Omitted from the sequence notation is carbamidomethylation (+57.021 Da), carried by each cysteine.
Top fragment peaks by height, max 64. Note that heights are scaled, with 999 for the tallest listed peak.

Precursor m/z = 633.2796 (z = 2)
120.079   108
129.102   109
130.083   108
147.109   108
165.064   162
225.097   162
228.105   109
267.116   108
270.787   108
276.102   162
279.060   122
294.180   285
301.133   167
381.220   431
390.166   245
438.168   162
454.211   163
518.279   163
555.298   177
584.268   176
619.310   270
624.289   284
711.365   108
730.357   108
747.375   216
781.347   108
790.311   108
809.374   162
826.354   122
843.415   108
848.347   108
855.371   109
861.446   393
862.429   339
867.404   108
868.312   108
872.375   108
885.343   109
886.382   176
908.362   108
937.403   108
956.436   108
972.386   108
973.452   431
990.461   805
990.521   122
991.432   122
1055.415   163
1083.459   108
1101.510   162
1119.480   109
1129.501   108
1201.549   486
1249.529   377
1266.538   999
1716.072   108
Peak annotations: y2 294.180, y3 381.220, y4 518.279, y5 619.310, y6 747.375, y8 990.461, b2 276.102, b7 885.343, b8 972.386, y1-18 129.102, y6-17 730.357, y7-18 843.415, y8-17 973.452, y9-17 1101.510, b7-17 868.312, precursor-18^2 624.289, imm F 120.079
Proposed peptide: M(ox)QENQTHSFK (confidence 0.99)
Elemental formula: C52H80N16O19S; Theoretical neutral mass: 1264.5506 Da; Cleavages seen: 6 of 9; Precursor neutral mass: 1264.545 Da; Residues the ladder does not order: M1-Q2, E3-N4, F9-K10

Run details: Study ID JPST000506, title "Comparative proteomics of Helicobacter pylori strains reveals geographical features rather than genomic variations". The sample: organism: Helicobacter pylori. The protease here was trypsin.